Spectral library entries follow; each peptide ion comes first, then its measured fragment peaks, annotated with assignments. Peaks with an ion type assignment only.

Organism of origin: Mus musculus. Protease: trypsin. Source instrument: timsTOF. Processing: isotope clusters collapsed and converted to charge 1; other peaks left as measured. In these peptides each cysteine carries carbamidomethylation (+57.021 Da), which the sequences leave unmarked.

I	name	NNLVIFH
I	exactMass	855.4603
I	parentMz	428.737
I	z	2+
#m/e;I;label
72.081;27;immonium V
86.097;100;immonium L/I
87.056;27;a1
110.072;24;immonium H
120.081;33;immonium F
156.077;86;y1
185.165;5;internal LV-CO
200.139;3;internal NL-CO
201.098;3;a2
212.066;16;b2-NH3
213.159;10;internal LV
228.134;2;internal NL
229.093;21;b2
285.134;9;y2-H2O
303.145;40;y2
325.150;5;b3-NH3
326.244;3;internal LVI
342.177;5;b3
416.229;19;y3
515.297;12;y4
Confidence: 95%